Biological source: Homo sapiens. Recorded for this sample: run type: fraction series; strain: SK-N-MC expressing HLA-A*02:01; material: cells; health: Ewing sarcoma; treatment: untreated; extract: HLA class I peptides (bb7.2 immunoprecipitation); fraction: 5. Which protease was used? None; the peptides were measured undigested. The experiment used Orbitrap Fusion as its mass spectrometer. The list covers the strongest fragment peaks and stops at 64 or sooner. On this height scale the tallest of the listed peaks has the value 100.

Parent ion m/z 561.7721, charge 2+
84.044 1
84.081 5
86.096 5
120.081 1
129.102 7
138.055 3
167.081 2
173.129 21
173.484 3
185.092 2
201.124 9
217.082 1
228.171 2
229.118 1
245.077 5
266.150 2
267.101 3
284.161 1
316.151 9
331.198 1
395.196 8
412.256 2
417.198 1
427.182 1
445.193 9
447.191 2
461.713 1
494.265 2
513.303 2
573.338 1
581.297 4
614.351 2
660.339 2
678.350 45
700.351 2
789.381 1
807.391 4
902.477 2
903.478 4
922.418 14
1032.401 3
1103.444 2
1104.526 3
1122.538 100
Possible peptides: {"SLDEPSVKTM[Oxidation]": 0.99}
Chemical formula: C46H79N11O19S; Error: +2.0 ppm; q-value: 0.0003; Protein: Solute carrier family 38 member 10 (SLC38A10, Q9HBR0)
Assigned peaks:
y2: 267.101
y3: 395.196
y4: 494.265
y5: 581.297
y6: 678.350
y7: 807.391
y8: 922.418
y8^2: 461.713
b2: 201.124
b3: 316.151
b4: 445.193
y3-CH4SO: 331.198
y6-CH4SO: 614.351
y6-H2O: 660.339
y7-H2O: 789.381
b4-H2O: 427.182
a2: 173.129
a4: 417.198
p: 1122.538
internal PS-H2O: 167.081
internal PS: 185.092
internal DE-CO: 217.082
internal VK: 228.171
internal LD: 229.118
internal DE: 245.077
internal PSV-H2O: 266.150
internal PSV: 284.161
internal PSVK: 412.256
internal PSVKT: 513.303
Imm-E-H2O: 84.044
Imm-K-NH3: 84.081
Imm-L/I: 86.096